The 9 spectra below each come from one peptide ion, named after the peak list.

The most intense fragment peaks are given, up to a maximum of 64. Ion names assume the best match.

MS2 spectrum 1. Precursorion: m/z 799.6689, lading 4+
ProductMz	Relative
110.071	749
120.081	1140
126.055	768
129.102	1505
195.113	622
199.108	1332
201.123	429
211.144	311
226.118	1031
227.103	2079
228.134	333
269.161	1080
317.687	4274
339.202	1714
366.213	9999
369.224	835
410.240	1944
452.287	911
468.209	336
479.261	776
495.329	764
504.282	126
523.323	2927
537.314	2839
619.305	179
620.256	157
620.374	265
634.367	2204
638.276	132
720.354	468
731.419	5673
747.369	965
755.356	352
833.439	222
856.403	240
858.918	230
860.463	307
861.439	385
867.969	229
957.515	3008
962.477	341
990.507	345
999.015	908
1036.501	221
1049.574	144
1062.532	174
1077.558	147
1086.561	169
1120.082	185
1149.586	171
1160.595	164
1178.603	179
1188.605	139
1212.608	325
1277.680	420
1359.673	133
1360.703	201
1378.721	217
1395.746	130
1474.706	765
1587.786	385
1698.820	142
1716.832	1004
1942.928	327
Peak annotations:
369.224: y3 +PPR
537.314: y5 +PA
269.161: y5 2+
634.367: y6 +P
317.687: y6 2+
731.419: y7 +P
366.213: y7 2+
860.463: y8 +E
957.515: y9 +P
479.261: y9 2+
1086.561: y10 +E
211.144: b2 +IP
339.202: b3 +Q
452.287: b4 +L
523.323: b5 +A
620.374: b6 +P
1077.558: b11
1178.603: b12 +T
1277.680: b13 +V
1378.721: b14 +T
867.969: b17 2+ +KLD
999.015: b19 2+ +FD
1120.082: b21 2+ +LE
1160.595: b12-H2O
1360.703: b14-H2O
495.329: a5
195.113: int(PP)
199.108: int(EP-CO)
201.123: int(TV)
226.118: int(PQ)
227.103: int(EP)
410.240: int(PQLA)
468.209: int(PPASD)
504.282: int(KLDF)
120.081: immonium F
Sequences that fit:
1. IPQLAPPASDSTVTKLDFDLEPEPPPAPPR: secure
Precursor mass error: -1.1 ppm; Bond coverage: 18 of 29

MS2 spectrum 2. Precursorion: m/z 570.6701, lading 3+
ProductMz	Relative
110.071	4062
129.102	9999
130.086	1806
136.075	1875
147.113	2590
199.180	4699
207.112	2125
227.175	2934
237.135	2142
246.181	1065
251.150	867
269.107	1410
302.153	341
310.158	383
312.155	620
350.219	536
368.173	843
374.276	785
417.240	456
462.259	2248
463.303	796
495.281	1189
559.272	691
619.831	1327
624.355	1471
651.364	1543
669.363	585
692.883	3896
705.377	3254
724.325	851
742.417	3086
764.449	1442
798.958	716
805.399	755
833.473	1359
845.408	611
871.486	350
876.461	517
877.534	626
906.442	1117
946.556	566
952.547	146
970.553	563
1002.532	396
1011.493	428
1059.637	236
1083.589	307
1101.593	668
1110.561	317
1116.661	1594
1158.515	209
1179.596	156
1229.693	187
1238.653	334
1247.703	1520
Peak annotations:
147.113: y1 +K
246.181: y2 +V
374.276: y3 +K
705.377: y6 +SED
833.473: y7 +K
417.240: y7 2+
946.556: y8 +L
1059.637: y9 +L
1116.661: y10 +G
1247.703: y11 +M
624.355: y11 2+
692.883: y12 2+ +H
462.259: y12 3+
742.417: y13 2+ +V
495.281: y13 3+
798.958: y14 2+ +L
227.175: b2 +LL
463.303: b4 +VH
651.364: b6 +MG
764.449: b7 +L
877.534: b8 +L
129.102: y1-H2O
130.086: y1-NH3
1229.693: y11-H2O
199.180: a2
237.135: int(VH)
269.107: int(HM)
302.153: int(MGL)
350.219: int(LVH)
368.173: int(VHM)
110.071: immonium H
Sequences that fit:
1. LLVHMGLLKSEDKVK: secure
Precursor mass error: -1.5 ppm; Bond coverage: 12 of 14

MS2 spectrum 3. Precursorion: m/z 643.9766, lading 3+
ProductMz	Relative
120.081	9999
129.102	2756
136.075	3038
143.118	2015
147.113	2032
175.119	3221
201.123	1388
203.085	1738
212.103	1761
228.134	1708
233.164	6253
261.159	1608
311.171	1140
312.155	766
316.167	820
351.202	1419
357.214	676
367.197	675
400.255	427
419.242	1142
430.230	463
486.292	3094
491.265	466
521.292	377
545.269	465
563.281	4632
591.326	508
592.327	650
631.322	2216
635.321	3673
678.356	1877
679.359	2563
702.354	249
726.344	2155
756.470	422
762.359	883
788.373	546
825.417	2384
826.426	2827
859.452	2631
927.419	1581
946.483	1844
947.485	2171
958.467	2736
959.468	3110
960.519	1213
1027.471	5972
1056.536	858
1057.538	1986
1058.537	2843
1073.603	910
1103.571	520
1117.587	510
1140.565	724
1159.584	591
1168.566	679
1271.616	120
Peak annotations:
175.119: y1 +R
631.322: y5
316.167: y5 2+
762.359: y6 +M
419.242: b3 +YVR
927.419: b7
1168.566: b9 +LQ
1140.565: a9
136.075: immonium Y
Sequences that fit:
1. YVRYESELQMPDIMR: probable
Precursor mass error: -2.3 ppm; Bond coverage: 5 of 14

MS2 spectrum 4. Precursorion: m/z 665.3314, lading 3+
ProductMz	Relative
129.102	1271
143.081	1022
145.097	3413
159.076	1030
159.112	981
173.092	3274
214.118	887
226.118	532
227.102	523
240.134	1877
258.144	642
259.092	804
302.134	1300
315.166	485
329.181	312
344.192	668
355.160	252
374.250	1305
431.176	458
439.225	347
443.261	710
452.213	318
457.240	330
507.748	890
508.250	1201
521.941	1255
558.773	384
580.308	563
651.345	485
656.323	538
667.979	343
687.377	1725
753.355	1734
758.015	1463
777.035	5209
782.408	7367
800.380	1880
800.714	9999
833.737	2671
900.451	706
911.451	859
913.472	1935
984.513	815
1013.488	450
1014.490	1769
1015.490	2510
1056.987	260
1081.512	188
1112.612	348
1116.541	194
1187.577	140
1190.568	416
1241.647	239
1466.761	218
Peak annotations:
374.250: y3 +ARK
687.377: y6 +PTD
344.192: y6 2+
913.472: y8 +PE
457.240: y8 2+
984.513: y9 +A
1112.612: y10 +K
1241.647: y11 +E
1466.761: y13 +PQ
782.408: y14 2+ +P
911.451: y16 2+ +EE
173.092: b2 +TA
302.134: b3 +E
431.176: b4 +E
1081.512: b10
129.102: y1-H2O
145.097: a2
329.181: int(EKA)
355.160: int(PQE)
452.213: int(EPPQ)
580.308: int(PPQEK)
651.345: int(PPQEKA)
Sequences that fit:
1. TAEEPPQEKAPEPTDARK: secure
Precursor mass error: -1.4 ppm; Bond coverage: 10 of 17

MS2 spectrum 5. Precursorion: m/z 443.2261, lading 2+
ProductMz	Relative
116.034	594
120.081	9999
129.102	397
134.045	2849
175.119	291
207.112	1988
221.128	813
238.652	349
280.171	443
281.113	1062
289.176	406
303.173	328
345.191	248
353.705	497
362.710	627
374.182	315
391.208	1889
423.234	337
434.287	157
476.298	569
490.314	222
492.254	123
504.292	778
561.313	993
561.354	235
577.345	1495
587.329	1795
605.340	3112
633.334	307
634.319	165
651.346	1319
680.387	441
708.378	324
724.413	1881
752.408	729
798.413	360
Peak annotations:
134.045: y1 +D
281.113: y2 +F
651.346: y5 +RIT
798.413: y6 +F
391.208: b3 +SFR
504.292: b4 +I
605.340: b5 +T
303.173: b5 2+
752.408: b6 +F
116.034: y1-H2O
633.334: y5-H2O
634.319: y5-NH3
374.182: b3-NH3
587.329: b5-H2O
207.112: a2
476.298: a4
577.345: a5
724.413: a6
120.081: immonium F
Sequences that fit:
1. SFRITFD: secure
Precursor mass error: -1.8 ppm; Bond coverage: 6 of 6

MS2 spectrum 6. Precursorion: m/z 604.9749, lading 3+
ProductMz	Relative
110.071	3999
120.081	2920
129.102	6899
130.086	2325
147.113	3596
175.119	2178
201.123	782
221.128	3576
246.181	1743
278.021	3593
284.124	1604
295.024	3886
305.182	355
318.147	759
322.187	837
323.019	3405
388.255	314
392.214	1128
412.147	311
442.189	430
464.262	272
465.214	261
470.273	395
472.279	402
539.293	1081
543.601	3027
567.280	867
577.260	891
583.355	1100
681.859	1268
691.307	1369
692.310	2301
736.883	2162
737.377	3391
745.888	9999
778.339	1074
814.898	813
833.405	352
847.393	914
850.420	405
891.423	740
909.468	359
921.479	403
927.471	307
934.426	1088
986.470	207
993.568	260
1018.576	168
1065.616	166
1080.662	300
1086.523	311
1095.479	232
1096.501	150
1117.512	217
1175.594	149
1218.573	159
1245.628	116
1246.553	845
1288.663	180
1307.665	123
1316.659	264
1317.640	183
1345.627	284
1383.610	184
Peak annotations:
147.113: y1 +K
246.181: y2 +V
814.898: y13 2+
543.601: y13 3+
850.420: y14 2+ +A
567.280: y14 3+
322.187: b3 +LAH
129.102: y1-H2O
130.086: y1-NH3
470.273: int(ELRA)
110.071: immonium H
Sequences that fit:
1. LAHC(cam)EELRAQVMEVK: probable
Precursor mass error: +0.4 ppm; Bond coverage: 5 of 14

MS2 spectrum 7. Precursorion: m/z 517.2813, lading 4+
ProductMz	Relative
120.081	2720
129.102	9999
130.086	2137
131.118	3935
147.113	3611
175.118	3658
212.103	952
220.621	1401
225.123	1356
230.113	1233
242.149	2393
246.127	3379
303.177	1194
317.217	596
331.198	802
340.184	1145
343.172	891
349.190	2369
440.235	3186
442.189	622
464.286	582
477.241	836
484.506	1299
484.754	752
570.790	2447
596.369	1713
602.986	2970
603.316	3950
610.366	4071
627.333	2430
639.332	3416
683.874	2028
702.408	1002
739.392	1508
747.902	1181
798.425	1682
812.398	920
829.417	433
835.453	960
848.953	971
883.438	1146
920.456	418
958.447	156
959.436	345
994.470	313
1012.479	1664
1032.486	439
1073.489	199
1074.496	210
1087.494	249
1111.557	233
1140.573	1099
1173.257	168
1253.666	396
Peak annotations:
175.118: y1 +R
303.177: y2 +Q
440.235: y3 +H
220.621: y3 2+
349.190: y5 2+ +EK
812.398: y6 +D
883.438: y7 +A
1012.479: y8 +E
1140.573: y9 +K
570.790: y9 2+
1253.666: y10 +I
627.333: y10 2+
683.874: y11 2+ +L
747.902: y12 2+ +Q
798.425: y13 2+ +T
848.953: y14 2+ +T
242.149: b2 +LQ
340.184: y5-H2O 2+
994.470: y8-H2O
739.392: y12-NH3 2+
225.123: b2-NH3
Sequences that fit:
1. LQQTTQLIKEADEKHQR: secure
Precursor mass error: +2.2 ppm; Bond coverage: 14 of 16

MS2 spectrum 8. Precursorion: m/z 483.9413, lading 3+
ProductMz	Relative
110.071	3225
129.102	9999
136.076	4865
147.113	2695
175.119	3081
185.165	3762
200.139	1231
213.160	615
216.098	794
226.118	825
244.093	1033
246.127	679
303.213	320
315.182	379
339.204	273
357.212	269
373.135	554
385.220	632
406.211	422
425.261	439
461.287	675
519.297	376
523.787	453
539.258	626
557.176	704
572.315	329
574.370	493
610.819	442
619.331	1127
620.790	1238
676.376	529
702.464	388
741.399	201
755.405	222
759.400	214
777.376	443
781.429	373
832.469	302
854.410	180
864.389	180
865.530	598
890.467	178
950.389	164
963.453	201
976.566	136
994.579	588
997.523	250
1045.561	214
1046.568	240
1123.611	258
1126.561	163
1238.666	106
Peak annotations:
147.113: y1 +K
461.287: y3 +WK
574.370: y4 +I
702.464: y5 +K
865.530: y6 +Y
994.579: y7 +E
1123.611: y8 +E
619.331: y9 2+ +N
213.160: b2 +VI
129.102: y1-H2O
976.566: y7-H2O
610.819: y9-NH3 2+
185.165: a2
373.135: int(NEE)
136.076: immonium Y
Sequences that fit:
1. VINEEYKIWKK: secure
Precursor mass error: -0.5 ppm; Bond coverage: 8 of 10

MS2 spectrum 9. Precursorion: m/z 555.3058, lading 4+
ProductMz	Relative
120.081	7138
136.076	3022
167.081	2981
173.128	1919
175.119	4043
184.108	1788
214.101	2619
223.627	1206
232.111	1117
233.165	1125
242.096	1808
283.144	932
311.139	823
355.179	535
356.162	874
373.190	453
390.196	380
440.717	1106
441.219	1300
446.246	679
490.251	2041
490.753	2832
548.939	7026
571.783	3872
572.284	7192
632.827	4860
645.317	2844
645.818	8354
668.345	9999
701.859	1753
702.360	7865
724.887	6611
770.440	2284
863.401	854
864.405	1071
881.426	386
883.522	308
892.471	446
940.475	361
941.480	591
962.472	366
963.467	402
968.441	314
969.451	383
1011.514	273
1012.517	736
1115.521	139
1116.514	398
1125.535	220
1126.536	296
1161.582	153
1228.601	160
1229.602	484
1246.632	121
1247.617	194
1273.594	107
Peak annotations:
175.119: y1 +R
390.196: y6 2+
892.471: y7 +L
632.827: y10 2+ +SER
668.345: y11 2+ +A
724.887: y12 2+ +L
770.440: b7
883.522: b8 +L
1246.632: y10-H2O
1247.617: y10-NH3
120.081: b2-H2O 2+
Sequences that fit:
1. KQALESILASERLPFSC(cam)LR: probable
Precursor mass error: +0.1 ppm; Bond coverage: 6 of 18

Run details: Origin (species): Homo sapiens. Protein digestion was performed with trypsin. Fragmentation was done with HCD.